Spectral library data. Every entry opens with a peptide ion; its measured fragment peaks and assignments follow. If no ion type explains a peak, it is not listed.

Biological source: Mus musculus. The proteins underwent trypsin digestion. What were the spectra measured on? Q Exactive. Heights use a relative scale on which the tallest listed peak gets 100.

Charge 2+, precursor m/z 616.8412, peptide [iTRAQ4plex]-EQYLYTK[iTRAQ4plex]
136.076 (rel. 17) (imm(Y))
145.108 (rel. 40) (tag ion)
246.156 (rel. 37) (a(1))
249.160 (rel. 7) (internal YL-CO)
264.134 (rel. 5) (internal QY-CO)
274.152 (rel. 53) (b(1))
277.154 (rel. 6) (internal YL)
291.215 (rel. 100) (y(1))
292.129 (rel. 6) (internal QY)
374.216 (rel. 9) (a(2))
374.252 (rel. 6) (y(2)-H2O)
392.262 (rel. 89) (y(2))
402.211 (rel. 52) (b(2))
405.213 (rel. 7) (internal QYL)
537.278 (rel. 32) (a(3))
537.317 (rel. 5) (y(3)-H2O)
555.326 (rel. 86) (y(3))
565.274 (rel. 62) (b(3))
607.837 (rel. 8) (precursor-H2O^2)
608.332 (rel. 10) (precursor-NH3^2)
668.410 (rel. 47) (y(4))
678.358 (rel. 34) (b(4))
831.473 (rel. 35) (y(5))
841.421 (rel. 7) (b(5))
941.521 (rel. 6) (y(6)-H2O)
942.507 (rel. 17) (y(6)-NH3)
959.532 (rel. 18) (y(6))
Confidence: high

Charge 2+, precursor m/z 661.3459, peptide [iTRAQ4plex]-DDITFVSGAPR
112.087 (rel. 6) (imm(R-NH3))
120.081 (rel. 12) (imm(F))
145.109 (rel. 57) (tag ion)
158.093 (rel. 12) (y(1)-NH3)
175.119 (rel. 46) (y(1))
232.140 (rel. 12) (a(1))
255.145 (rel. 45) (y(2)-NH3)
260.137 (rel. 20) (b(1))
272.171 (rel. 17) (y(2))
375.163 (rel. 100) (b(2))
400.230 (rel. 7) (y(4))
460.255 (rel. 6) (a(3))
487.263 (rel. 25) (y(5))
488.247 (rel. 20) (b(3))
571.284 (rel. 24) (b(4)-H2O)
586.331 (rel. 16) (y(6))
589.295 (rel. 8) (b(4))
718.353 (rel. 12) (b(5)-H2O)
733.400 (rel. 26) (y(7))
736.365 (rel. 11) (b(5))
834.448 (rel. 48) (y(8))
947.532 (rel. 30) (y(9))
1062.556 (rel. 20) (y(10))
Confidence: high

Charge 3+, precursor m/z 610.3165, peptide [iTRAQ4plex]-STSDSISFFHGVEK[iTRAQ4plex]
110.071 (rel. 65) (imm(H))
120.081 (rel. 63) (imm(F))
145.108 (rel. 22) (tag ion)
195.088 (rel. 9) (internal HG)
232.141 (rel. 8) (b(1))
285.134 (rel. 7) (internal FH)
291.215 (rel. 85) (y(1))
357.207 (rel. 42) (y(5)^2)
402.211 (rel. 16) (b(3)-H2O)
402.247 (rel. 14) (y(2)-H2O)
420.257 (rel. 31) (y(2))
519.326 (rel. 16) (y(3))
535.249 (rel. 35) (b(4))
576.347 (rel. 100) (y(4))
604.269 (rel. 17) (b(5)-H2O)
622.280 (rel. 40) (b(5))
713.407 (rel. 37) (y(5))
717.353 (rel. 13) (b(6)-H2O)
735.365 (rel. 16) (b(6))
804.386 (rel. 48) (b(7)-H2O)
822.396 (rel. 28) (b(7))
860.475 (rel. 13) (y(6))
951.455 (rel. 20) (b(8)-H2O)
969.465 (rel. 8) (b(8))
1094.573 (rel. 8) (y(8))
Confidence: high